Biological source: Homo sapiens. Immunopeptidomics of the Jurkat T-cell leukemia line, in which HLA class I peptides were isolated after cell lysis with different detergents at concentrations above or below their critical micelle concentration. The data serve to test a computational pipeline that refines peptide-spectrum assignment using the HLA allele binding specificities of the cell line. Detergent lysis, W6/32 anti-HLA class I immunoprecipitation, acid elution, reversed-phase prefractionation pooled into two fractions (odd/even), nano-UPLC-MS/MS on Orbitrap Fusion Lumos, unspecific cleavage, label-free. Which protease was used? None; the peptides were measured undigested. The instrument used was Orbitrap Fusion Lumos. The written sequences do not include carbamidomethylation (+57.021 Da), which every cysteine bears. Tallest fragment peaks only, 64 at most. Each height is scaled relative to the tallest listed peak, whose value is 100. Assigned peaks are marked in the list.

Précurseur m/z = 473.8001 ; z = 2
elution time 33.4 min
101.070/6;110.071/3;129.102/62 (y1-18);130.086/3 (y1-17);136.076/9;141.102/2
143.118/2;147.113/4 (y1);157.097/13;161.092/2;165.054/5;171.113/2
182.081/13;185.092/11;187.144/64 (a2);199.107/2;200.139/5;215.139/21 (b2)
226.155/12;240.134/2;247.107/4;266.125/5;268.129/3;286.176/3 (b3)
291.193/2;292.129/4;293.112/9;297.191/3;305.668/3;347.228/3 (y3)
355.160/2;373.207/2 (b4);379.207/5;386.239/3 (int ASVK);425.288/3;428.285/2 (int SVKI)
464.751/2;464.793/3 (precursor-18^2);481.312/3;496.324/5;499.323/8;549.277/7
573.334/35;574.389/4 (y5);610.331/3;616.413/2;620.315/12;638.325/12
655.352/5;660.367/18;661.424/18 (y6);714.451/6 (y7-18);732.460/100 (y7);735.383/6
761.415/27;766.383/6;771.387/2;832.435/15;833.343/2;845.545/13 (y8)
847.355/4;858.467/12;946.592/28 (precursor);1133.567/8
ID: TLASVKISK, probability 0.99
Mods: none | Formula: C42H79N11O13 | Calculated monoisotopic mass: 945.5859 Da | Mass error: -0.2 ppm | From protein: Coatomer subunit alpha (COPA, P53621) | Protein's organism: Homo sapiens